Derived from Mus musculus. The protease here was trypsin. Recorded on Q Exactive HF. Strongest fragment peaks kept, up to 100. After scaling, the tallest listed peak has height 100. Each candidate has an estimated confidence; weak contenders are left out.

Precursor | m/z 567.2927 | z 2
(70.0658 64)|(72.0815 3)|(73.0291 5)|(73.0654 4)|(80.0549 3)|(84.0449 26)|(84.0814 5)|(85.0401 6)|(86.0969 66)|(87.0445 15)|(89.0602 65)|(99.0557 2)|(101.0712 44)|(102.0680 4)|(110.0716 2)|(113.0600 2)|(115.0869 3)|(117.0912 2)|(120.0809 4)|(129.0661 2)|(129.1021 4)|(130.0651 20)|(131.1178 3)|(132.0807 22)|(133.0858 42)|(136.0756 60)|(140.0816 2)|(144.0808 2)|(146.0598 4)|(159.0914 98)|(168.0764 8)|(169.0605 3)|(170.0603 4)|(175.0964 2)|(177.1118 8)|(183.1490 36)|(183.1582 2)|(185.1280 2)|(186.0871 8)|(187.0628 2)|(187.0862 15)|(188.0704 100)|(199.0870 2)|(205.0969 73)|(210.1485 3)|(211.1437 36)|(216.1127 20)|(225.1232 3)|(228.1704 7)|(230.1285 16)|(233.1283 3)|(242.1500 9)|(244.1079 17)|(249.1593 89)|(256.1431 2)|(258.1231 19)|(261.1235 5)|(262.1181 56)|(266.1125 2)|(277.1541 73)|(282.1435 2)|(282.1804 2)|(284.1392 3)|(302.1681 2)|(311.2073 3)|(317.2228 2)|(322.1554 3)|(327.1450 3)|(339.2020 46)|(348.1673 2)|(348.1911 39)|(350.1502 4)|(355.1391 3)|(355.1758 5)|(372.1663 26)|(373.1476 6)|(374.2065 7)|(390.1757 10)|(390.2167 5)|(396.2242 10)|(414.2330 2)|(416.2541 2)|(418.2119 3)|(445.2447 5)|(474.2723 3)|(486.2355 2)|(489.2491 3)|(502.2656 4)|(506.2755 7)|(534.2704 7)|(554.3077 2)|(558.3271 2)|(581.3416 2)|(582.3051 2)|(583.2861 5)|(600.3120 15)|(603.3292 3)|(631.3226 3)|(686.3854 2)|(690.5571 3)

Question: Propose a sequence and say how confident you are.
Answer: YIAWPLQGW
How sure: 0.99

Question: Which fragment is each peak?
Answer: 205.0969 y1, 262.1181 y2, 390.1757 y3, 600.3120 y5, 277.1541 b2, 348.1911 b3, 534.2704 b4, 631.3226 b5, 187.0862 y1-H2O, 244.1079 y2-H2O, 372.1663 y3-H2O, 373.1476 y3-NH3, 486.2355 y4-NH3, 583.2861 y5-NH3, 249.1593 a2, 506.2755 a4, 603.3292 a5, 183.1490 internal PL-CO, 185.1280 internal IA, 186.0871 internal QG, 211.1437 internal PL, 230.1285 internal AW-CO, 242.1500 internal LQ, 256.1431 internal WP-CO, 258.1231 internal AW, 284.1392 internal WP, 339.2020 internal PLQ, 355.1758 internal AWP, 396.2242 internal PLQG, 70.0658 immonium P, 84.0449 immonium Q-NH3, 86.0969 immonium L/I, 101.0712 immonium Q, 136.0756 immonium Y, 159.0914 immonium W

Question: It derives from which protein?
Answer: Glutathione S-transferase class-mu 26 kDa isozyme (P08515, Schistosoma japonicum), residues 198 to 206.

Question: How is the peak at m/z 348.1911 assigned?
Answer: m/z 348.1911 is due to b3, that is, the first 3 residues (YIA), charge 1+.

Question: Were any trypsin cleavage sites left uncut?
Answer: The peptide contains none.

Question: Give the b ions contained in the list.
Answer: b2, b3, b4 and b5.